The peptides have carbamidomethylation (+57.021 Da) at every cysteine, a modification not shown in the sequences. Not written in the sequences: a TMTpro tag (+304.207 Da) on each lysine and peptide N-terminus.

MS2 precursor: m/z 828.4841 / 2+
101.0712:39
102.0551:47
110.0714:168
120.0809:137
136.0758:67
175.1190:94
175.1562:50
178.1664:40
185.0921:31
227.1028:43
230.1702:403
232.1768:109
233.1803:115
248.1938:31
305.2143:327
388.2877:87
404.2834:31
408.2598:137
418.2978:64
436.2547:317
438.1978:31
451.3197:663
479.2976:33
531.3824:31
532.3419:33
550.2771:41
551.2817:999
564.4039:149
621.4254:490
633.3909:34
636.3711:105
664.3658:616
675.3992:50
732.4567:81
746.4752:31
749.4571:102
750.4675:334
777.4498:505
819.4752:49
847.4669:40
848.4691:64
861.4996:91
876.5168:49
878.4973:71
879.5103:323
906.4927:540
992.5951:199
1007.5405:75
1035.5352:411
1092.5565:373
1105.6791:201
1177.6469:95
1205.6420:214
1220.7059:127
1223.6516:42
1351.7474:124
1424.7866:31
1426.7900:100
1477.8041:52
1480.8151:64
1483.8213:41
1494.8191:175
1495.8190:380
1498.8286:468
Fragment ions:
451.3197 y1
564.4039 y2
621.4254 y3
750.4675 y4
879.5103 y5
992.5951 y6
1105.6791 y7
1220.7059 y8
436.2547 b1
551.2817 b2
664.3658 b3
777.4498 b4
906.4927 b5
1035.5352 b6
1092.5565 b7
1205.6420 b8
732.4567 y4-H2O
861.4996 y5-H2O
408.2598 a1
636.3711 a3
749.4571 a4
878.4973 a5
1007.5405 a6
1177.6469 a8
819.4752 p-H2O(2+)
102.0551 imm. E
305.2143 cleaved tag
Interpretation: MDLLEEGLK
Probability: 99%
Not ruled out: none
Modifications: only the fixed ones; Monoisotopic mass: 1654.9461 Da; Intensity explained: 69%; Protein's organism: Mus musculus; Cleavage: one end was not made by the enzyme

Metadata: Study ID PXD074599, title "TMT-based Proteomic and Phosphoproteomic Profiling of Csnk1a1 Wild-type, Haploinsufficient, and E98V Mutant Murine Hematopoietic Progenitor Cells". The biological source of the sample is Mus musculus. The study profiles the proteome and phosphoproteome of murine hematopoietic progenitor cells carrying different Csnk1a1 genotypes: wild type, heterozygous floxed, Cre-excised haploinsufficient (modelling del(5q) MDS) and the E98V point mutant. All genotypes were multiplexed with TMTpro 16-plex labelling, and the pooled peptides were high-pH fractionated, with phosphopeptides enriched for the phosphoproteome. Conditions of this sample: material: hematopoietic progenitor cells; extract: total proteome; mixed genotypes: Csnk1a1 wild type, heterozygous floxed, haploinsufficient, E98V mutant; fraction: 28. Peptides were produced with trypsin as the protease. Instrument: Orbitrap Exploris 480 (fragmentation by HCD).